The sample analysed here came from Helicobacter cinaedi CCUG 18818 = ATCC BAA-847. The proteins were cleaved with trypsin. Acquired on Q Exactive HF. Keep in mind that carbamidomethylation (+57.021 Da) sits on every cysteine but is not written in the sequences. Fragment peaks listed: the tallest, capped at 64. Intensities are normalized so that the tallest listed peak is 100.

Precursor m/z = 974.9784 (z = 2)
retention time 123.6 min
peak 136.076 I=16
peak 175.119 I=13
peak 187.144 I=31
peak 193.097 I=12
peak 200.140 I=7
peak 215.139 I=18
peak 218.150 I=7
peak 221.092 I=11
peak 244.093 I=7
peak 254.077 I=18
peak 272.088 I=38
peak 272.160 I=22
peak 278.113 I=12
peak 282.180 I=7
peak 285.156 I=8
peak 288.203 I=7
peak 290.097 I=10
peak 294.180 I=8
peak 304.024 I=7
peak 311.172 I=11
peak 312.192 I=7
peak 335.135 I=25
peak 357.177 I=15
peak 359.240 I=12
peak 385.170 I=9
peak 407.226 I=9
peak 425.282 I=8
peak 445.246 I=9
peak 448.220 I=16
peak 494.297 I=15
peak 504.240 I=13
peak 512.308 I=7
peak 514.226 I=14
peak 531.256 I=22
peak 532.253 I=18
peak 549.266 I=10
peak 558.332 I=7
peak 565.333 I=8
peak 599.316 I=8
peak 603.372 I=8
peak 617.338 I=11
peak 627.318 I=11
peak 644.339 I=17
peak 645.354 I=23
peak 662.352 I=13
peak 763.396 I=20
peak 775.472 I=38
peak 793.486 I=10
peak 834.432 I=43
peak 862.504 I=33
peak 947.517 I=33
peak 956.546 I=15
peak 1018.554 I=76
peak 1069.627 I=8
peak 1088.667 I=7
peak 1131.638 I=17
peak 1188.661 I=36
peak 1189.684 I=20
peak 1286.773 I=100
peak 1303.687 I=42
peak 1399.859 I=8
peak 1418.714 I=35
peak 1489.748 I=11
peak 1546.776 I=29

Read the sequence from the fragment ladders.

For precursor m/z 974.9784 and charge 2+: neutral mass 1947.942 Da.

Series: y; read from: C-terminus; start: water plus a proton (19.018):
y1 175.119: +156.101 = R
y2 288.203: +113.084 = L/I
y3 359.240: +71.037 = A
y? 763.396: +404.156 = a gap, left open
y? 834.432: +71.036 = A
y? 947.517: +113.085 = L/I
y? 1018.554: +71.037 = A
y? 1131.638: +113.084 = L/I
y? 1188.661: +57.023 = G
y? 1303.687: +115.026 = possibly D
y? 1418.714: +115.027 = D
y? 1489.748: +71.034 = A
y? 1546.776: +57.028 = G
Remaining mass between the last y ion and MH+: 402.17 = a gap, left open

So far the sequence reads [402.17]GAD[115.026]GLALA[404.156]ALR, with masses in place of the unread parts. Each L may be isoleucine.

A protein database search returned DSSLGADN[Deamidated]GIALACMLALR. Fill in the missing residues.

402.17 Da is DSSL, whose residues add up to 402.175.
115.026 Da is N[Deamidated], whose residues add up to 115.027.
404.156 Da is C[Carbamidomethyl]ML, whose residues add up to 404.155.
Its calculated mass is 1947.939 Da, and the precursor gives 1947.942.

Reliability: 0.99
Ion assignments:
1018.554  y9
834.432  y7
1303.687  y12
272.088  b3-H2O
1188.661  y11
1418.714  y13
947.517  y8
1546.776  y15
763.396  y6
1131.638  y10
357.177  int. LGAD
175.119  y1
359.240  y3
1489.748  y14
290.097  b3
385.170  b4-H2O
288.203  y2
244.093  int. GAD